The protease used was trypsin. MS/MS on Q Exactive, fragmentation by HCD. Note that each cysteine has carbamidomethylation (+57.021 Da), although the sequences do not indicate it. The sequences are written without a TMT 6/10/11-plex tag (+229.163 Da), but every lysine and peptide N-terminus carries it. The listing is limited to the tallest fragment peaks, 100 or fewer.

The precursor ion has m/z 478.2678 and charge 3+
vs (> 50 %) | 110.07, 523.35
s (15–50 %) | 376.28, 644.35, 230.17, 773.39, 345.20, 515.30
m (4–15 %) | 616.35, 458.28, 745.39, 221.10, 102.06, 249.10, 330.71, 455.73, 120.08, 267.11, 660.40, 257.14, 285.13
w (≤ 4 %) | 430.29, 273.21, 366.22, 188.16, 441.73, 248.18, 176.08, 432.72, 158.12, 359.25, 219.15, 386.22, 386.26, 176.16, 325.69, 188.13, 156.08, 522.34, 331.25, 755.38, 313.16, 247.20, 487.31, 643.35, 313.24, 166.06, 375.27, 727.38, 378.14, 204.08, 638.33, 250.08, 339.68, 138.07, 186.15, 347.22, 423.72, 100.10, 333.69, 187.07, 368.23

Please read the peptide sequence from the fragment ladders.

The precursor has m/z 478.2678 and charge 3+, which gives a neutral mass of 1431.782 Da.

From a start of water plus a proton (19.018), the y ions read from the C-terminal end:
y1 376.28: +357.26 = K(+229.16)
y2 523.35: +147.07 = F
y3 660.40: +137.05 = H
What remains between the final y ion and the whole peptide (MH+)? 772.39 = residues not identified by this step

b ions in order from the N-terminus, measured from a proton (1.007):
b1 345.20: +344.19 = D with the terminal +229.16
b2 458.28: +113.08 = L/I
b3 515.30: +57.02 = G
b4 644.35: +129.05 = E
b5 773.39: +129.04 = E
Beyond the last b ion, up to the whole peptide (MH+, less water): 641.39 = residues not identified by this step

Matched to DLGEEHFK, 1431.776 Da calc. The mass differences alone cannot distinguish L from I.

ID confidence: 99%
Peak identities: 102.06 [imm(E)] | 110.07 [imm(H)] | 120.08 [imm(F)] | 187.07 [int GE] | 230.17 [intact tag] | 249.10 [int EH-18] | 257.14 [int HF-28] | 267.11 [int EH] | 285.13 [int HF] | 330.71 [y3(2+)] | 345.20 [b1] | 359.25 [y1-17] | 376.28 [y1] | 386.22 [y4-18(2+)] | 430.29 [a2] | 455.73 [b6(2+)] | 458.28 [b2] | 487.31 [a3] | 515.30 [b3] | 523.35 [y2] | 616.35 [a4] | 644.35 [b4] | 660.40 [y3] | 745.39 [a5] | 755.38 [b5-18] | 773.39 [b5]